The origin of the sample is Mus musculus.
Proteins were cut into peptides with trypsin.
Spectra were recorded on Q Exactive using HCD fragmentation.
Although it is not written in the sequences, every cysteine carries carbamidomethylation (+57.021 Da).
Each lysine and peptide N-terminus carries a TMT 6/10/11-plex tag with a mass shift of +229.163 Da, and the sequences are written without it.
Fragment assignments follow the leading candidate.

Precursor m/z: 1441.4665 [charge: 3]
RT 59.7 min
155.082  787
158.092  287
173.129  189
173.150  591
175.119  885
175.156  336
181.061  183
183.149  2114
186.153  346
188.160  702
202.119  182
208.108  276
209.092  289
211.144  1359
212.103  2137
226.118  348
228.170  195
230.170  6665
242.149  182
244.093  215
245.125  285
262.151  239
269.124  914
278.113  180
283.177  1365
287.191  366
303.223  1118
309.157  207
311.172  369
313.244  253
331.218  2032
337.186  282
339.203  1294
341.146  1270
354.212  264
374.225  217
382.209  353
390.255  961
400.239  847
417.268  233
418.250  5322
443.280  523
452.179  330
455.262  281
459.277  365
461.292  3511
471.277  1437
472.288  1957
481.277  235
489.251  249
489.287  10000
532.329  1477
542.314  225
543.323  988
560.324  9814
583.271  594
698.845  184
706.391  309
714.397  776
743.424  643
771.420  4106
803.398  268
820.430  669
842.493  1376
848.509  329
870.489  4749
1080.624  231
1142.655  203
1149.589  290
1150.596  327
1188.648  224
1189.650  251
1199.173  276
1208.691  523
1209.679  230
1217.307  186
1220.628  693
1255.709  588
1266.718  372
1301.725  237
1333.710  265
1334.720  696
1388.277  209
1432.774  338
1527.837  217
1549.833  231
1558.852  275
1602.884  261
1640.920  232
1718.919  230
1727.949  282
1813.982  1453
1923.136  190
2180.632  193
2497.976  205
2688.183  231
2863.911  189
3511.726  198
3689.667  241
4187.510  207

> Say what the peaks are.
internal PG 155.082, y1-17 158.092, y1 175.119, internal PL-28 183.149, internal PL 211.144, internal PN 212.103, internal QP 226.118, cleaved tag 230.170, internal LQ 242.149, internal QD 244.093, y2-17 245.125, y2 262.151, internal PNG 269.124, internal NY 278.113, a1 303.223, internal PGGV 311.172, b1 331.218, internal PLQ 339.203, internal PQD 341.146, internal LPNG 382.209, a2 390.255, b2-18 400.239, b2 418.250, y4-17 455.262, a3 461.292, b3-18 471.277, y4 472.288, internal PNGLV 481.277, b3 489.287, a4 532.329, b4-18 542.314, y5 543.323, b4 560.324, internal PQDLE 583.271, y6 706.391, b6 714.397, a7 743.424, b7 771.420, y7-17 803.398, y7 820.430, a8 842.493, b8 870.489, b10 1080.624, y19^2 1142.655, y10 1149.589, y10 M+1 1150.596, b19-18^2 1189.650, b11 1208.691, y11 1220.628, y21^2 1266.718, y12 1333.710, y13 1432.774, y15 1602.884, y17 1813.982

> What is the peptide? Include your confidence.
TSAAPGGVPLQPQDLEFTKLPNGLVIASLENYAPLSR, probability 99%

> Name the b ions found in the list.
b1, b2, b3, b4, b6, b7, b8, b10 and b11.

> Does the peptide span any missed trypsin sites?
No cut occurred after K19, so the count is 1.

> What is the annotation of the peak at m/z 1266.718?
That peak, m/z 1266.718, is y21^2: the last 21 residues (FTKLPNGLVIASLENYAPLSR), charge 2+.